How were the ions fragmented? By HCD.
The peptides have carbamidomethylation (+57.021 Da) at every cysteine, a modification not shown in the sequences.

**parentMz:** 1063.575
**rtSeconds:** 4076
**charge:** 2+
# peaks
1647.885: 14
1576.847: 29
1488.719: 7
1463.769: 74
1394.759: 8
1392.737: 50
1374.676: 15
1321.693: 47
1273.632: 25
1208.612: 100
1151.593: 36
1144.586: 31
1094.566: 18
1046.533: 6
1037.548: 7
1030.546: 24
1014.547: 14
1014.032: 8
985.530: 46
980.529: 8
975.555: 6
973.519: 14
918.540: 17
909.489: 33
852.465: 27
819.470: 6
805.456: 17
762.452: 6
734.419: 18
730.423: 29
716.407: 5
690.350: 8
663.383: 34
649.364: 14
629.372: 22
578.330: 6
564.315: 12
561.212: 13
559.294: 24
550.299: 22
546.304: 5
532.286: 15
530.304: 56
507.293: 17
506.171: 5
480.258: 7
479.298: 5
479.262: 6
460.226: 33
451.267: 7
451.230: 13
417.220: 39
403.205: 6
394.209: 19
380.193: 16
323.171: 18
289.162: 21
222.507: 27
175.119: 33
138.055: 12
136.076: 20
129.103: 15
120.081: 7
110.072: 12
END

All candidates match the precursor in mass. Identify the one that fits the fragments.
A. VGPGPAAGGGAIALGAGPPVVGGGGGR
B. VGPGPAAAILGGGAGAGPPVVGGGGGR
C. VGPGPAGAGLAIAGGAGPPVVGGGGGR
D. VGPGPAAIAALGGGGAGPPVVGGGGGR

The answer is D, VGPGPAAIAALGGGGAGPPVVGGGGGR. Ion matches (b and y): 15 for A, 17 for B, 14 for C and 26 for D.

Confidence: 0.99
Assignments:
| m/z | ion |
|---|---|
| 129.10 | a2 |
| 175.12 | y1 |
| 289.16 | y3 |
| 323.17 | int(PGPA) |
| 394.21 | int(PGPAA) |
| 403.21 | y5 |
| 451.27 | a6 |
| 460.23 | y6 |
| 479.26 | b6 |
| 507.29 | int(PGPAAI) |
| 532.29 | b7-H2O |
| 550.30 | b7 |
| 559.29 | y7 |
| 663.38 | b8 |
| 716.41 | b9-H2O |
| 734.42 | b9 |
| 805.46 | b10 |
| 852.47 | y10 |
| 909.49 | y11 |
| 918.54 | b11 |
| 975.56 | b12 |
| 980.53 | y12 |
| 985.53 | y25++ |
| 1014.03 | y26++ |
| 1037.55 | y13 |
| 1094.57 | y14 |
| 1151.59 | y15 |
| 1208.61 | y16 |
| 1321.69 | y17 |
| 1392.74 | y18 |
| 1463.77 | y19 |
| 1576.85 | y20 |
| 1647.89 | y21 |